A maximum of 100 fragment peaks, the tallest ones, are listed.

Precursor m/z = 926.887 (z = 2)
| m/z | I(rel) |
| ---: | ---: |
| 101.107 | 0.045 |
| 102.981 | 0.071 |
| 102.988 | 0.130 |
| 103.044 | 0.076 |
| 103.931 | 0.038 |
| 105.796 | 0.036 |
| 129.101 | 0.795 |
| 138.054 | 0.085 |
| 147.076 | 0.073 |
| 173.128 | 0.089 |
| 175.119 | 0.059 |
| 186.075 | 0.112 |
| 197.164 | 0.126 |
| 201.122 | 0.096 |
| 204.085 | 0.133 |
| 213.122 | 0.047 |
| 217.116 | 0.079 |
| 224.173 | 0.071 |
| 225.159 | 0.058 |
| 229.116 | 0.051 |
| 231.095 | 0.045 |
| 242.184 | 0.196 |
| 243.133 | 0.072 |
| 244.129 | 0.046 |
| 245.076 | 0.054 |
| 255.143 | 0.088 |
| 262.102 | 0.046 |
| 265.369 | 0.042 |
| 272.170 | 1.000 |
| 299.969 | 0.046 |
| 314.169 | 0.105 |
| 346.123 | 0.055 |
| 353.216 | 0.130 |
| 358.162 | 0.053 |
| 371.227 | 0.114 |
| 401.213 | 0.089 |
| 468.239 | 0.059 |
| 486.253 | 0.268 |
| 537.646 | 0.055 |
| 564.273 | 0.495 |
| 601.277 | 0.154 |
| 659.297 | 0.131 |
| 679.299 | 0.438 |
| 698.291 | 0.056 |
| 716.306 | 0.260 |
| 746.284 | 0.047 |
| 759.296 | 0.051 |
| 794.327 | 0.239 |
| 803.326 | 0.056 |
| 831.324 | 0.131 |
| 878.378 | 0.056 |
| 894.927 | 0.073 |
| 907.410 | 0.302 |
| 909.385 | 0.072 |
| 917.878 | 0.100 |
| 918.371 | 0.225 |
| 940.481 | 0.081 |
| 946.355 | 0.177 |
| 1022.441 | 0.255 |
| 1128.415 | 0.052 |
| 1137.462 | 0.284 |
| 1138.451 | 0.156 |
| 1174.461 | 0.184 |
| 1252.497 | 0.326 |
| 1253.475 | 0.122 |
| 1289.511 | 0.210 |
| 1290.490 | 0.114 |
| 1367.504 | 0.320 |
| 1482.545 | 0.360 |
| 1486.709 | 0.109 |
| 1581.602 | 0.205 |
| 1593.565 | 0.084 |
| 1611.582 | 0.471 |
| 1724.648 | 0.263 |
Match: KLEDDDDDLDDYEPR [99%]
Modified residues: none | Calculated mass: 1851.7646 Da | Matched intensity: 69% | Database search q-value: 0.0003 | Organism: Blautia producta | Measured neutral mass: 1851.759 Da | Order not fixed by the main ion series: none
Peak identities: a1 101.11, y1 175.12, int. DL-CO 201.12, b2-H2O 224.17, b2-NH3 225.16, int. DL 229.12, b2 242.18, int. LE 243.13, int. ED 245.08, y2-NH3 255.14, y2 272.17, b3-H2O 353.22, b3 371.23, y3 401.21, b4-H2O 468.24, b4 486.25, y4 564.27, b5 601.28, y5 679.30, b6-H2O 698.29, b6 716.31, y6 794.33, b7 831.32, y7 907.41, precursor-H2O(2+) 917.88, precursor-NH3(2+) 918.37, b8 946.36, y8 1022.44, y9 1137.46, b10 1174.46, y10 1252.50, b11 1289.51, y11 1367.50, y12 1482.55, b13 1581.60, y13-H2O 1593.57, y13 1611.58, y14 1724.65

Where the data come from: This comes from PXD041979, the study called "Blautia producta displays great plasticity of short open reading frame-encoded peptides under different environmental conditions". The biological material was derived from Blautia producta ATCC 27340 = DSM 2950. Conditions of this sample: strain: DSM 2950; genome: CP039126; material: cells; time: exponential phase; medium: YCFA; extract: low-molecular-weight fraction, basic depletion (ACN/TEAB). The protein sample was treated with trypsin for digestion. Fragmentation: HCD.